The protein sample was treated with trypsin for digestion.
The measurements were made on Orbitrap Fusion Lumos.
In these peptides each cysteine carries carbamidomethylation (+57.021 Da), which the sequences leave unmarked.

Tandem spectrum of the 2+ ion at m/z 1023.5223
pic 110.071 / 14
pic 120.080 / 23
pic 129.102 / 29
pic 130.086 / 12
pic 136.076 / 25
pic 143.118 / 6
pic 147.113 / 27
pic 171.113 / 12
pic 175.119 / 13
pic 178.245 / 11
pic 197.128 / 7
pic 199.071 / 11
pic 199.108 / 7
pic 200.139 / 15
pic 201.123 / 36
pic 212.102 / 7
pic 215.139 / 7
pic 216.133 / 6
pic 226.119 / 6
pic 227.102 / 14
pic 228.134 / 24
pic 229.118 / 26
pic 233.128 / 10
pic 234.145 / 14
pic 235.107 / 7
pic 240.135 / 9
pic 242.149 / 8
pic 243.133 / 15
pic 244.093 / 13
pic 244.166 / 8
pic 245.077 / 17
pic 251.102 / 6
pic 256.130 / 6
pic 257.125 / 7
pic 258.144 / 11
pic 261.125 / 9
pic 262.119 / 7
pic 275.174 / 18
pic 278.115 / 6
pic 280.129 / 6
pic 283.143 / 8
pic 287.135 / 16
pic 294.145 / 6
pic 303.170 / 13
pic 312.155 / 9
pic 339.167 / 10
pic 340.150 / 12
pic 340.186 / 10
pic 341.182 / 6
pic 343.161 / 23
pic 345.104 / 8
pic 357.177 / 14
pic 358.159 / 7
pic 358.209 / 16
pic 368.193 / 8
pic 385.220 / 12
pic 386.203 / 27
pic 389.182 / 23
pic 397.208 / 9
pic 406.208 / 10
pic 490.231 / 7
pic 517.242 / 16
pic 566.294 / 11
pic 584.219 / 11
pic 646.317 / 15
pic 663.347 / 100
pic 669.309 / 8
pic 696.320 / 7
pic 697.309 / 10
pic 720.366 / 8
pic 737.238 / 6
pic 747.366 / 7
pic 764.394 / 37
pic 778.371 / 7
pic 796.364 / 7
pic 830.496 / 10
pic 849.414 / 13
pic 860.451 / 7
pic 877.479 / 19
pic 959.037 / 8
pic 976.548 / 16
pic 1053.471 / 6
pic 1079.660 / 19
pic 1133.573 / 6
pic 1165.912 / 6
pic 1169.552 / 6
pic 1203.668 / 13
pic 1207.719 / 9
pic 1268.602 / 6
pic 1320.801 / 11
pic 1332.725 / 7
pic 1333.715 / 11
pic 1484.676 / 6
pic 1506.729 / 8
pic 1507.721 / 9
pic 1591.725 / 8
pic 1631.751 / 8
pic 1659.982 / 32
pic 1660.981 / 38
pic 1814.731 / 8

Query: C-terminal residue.
It is lysine (K).

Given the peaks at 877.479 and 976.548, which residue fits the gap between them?
That is a gap of 99.069, so it matches valine (V) (residue mass 99.068).

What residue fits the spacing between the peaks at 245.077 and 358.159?
The residue mass of leucine or isoleucine (L/I) is 113.084, which matches the gap of 113.082.

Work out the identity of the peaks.
663.35 y5
764.39 y6
129.10 y1-H2O
147.11 y1
386.20 y3-NH3
136.08 Imm-Y
389.18 internal-PYQ
877.48 y7
275.17 y2
245.08 b2
976.55 y8
517.24 internal-PYQQ
646.32 y5-NH3
357.18 internal-LEN
1203.67 y10
340.15 b3-H2O
385.22 y3-H2O
130.09 y1-NH3
566.29 y4
584.22 b5-NH3
258.14 y2-NH3
339.17 internal-LEN-H2O
697.31 b6-NH3
696.32 b6-H2O
1332.73 y11
358.16 b3
747.37 y6-NH3
860.45 y7-NH3
490.23 internal-TPYQ
1053.47 b9-NH3

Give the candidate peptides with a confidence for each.
EDLENLENLVLTPYQQK 99%

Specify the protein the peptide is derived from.
Lipocalin-like domain-containing protein (CUB97_07310, A0A2M8MA30), residues 325 to 341 (shared; other genes: 13).